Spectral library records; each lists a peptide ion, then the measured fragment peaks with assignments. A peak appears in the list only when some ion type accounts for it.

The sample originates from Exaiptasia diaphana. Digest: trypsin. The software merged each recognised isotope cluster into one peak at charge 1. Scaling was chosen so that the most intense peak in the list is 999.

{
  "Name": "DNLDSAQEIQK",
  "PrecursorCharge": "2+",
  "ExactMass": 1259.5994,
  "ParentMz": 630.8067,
  "peaks": [[129.103, 51, "y1-18"], [130.086, 26, "y1-17"], [147.113, 112, "y1"], [201.123, 36, "internal LD-28"], [212.067, 100, "b2-18"], [213.050, 82, "b2-17"], [229.118, 38, "internal LD"], [230.077, 797, "b2"], [242.152, 36, "internal IQ"], [258.146, 60, "y2-17"], [275.172, 87, "y2"], [315.166, 35, "a3"], [326.135, 35, "b3-17"], [343.161, 102, "b3"], [388.256, 65, "y3"], [441.159, 42, "b4-17"], [458.189, 37, "b4"], [517.297, 52, "y4"], [628.333, 25, "y5-17"], [645.356, 148, "y5"], [716.393, 231, "y6"], [803.426, 496, "y7"], [900.441, 32, "y8-18"], [901.444, 35, "y8-18 13C"], [918.452, 999, "y8"], [1031.537, 246, "y9"]]
}
P(correct): 99%

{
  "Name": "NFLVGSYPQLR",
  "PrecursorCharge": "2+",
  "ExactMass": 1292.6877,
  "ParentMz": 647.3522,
  "peaks": [[120.081, 210, "imm(F)"], [136.076, 43, "imm(Y)"], [175.119, 61, "y1"], [226.119, 65, "internal PQ"], [234.124, 477, "a2"], [262.119, 335, "b2"], [357.192, 21, "b3-18"], [358.177, 42, "b3-17"], [375.203, 426, "b3"], [496.288, 150, "y4-17"], [513.316, 228, "y4"], [676.378, 58, "y5"], [763.408, 92, "y6"], [802.420, 34, "y7-18"], [820.432, 999, "y7"], [919.500, 730, "y8"], [1032.582, 350, "y9"]]
}
P(correct): 99%

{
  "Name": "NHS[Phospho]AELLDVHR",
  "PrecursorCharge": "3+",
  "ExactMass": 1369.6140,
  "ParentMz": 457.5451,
  "peaks": [[110.072, 54, "imm(H)"], [175.119, 196, "y1"], [235.083, 152, "b2-17"], [252.108, 195, "b2"], [312.178, 282, "y2"], [320.183, 96, "y5^2"], [321.129, 95, "b3-98"], [376.727, 95, "y6^2"], [411.246, 368, "y3"], [526.273, 999, "y4"], [619.188, 610, "b5"], [634.299, 101, "b6-98"], [639.356, 355, "y5"], [732.272, 259, "b6"]]
}
P(correct): 99%

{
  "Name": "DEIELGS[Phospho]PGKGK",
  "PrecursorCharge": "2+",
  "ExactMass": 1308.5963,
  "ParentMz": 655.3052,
  "peaks": [[129.103, 359, "y1-18"], [130.087, 66, "y1-17"], [147.113, 76, "y1"], [186.125, 84, "y2-18"], [187.108, 38, "y2-17"], [204.135, 118, "y2"], [215.140, 176, "internal EI-28"], [217.083, 491, "a2"], [225.124, 28, "internal EI-18"], [243.135, 223, "internal EI"], [245.078, 999, "b2"], [283.177, 147, "internal PGK"], [330.168, 30, "a3"], [332.230, 70, "y3"], [340.151, 46, "b3-18"], [358.162, 235, "b3"], [389.252, 64, "y4"], [459.208, 24, "a4"], [486.305, 594, "y5"], [487.206, 96, "b4"], [555.327, 76, "y6-98"], [612.349, 610, "y7-98"], [710.329, 80, "y7"], [725.434, 324, "y8-98"], [823.407, 95, "y8"], [854.477, 472, "y9-98"], [934.443, 64, "y9-18"], [967.560, 94, "y10-98"]]
}
P(correct): 99%